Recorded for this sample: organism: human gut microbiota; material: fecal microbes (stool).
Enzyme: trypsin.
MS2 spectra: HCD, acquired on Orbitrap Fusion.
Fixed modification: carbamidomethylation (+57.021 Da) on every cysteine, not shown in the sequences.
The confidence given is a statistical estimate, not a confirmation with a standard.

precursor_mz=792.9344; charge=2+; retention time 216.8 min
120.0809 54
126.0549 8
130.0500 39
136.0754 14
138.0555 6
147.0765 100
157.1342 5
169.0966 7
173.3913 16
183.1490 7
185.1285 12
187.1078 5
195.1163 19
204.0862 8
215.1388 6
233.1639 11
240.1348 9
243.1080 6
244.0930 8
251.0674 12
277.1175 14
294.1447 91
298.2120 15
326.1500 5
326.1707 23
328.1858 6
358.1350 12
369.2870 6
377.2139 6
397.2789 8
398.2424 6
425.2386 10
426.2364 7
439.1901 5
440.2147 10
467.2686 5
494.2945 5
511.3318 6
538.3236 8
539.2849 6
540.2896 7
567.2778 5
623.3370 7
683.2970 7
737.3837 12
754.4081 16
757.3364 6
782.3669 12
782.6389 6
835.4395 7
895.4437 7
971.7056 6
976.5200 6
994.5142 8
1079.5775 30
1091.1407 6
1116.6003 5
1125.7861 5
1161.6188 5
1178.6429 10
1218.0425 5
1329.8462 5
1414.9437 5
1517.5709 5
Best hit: LALVNENPLDVLFQ
Assignment confidence: high, 99%
Monoisotopic mass: 1583.8559 Da
Explained intensity: 64%
Bond coverage: 8 of 13
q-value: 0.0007
Neutral mass: 1583.854 Da
Interpreted peaks:
y(1)	147.0765
y(2)	294.1447
immonium F	120.0809
y(1)-NH3	130.0500
b(10)	1079.5775
internal PLD	326.1707
b(7)	754.4081
b(3)	298.2120
y(2)-NH3	277.1175
internal NEN	358.1350
b(2)	185.1285
b(7)-NH3	737.3837
internal NPLD	440.2147
b(11)	1178.6429
internal PLDV	425.2386
b(4)	397.2789
internal NE	244.0930
internal PLDVL	538.3236
b(6)-NH3	623.3370
internal ALVN	398.2424
a(4)	369.2870
internal LDV	328.1858
b(5)-NH3	494.2945
a(2)	157.1342
b(11)-NH3	1161.6188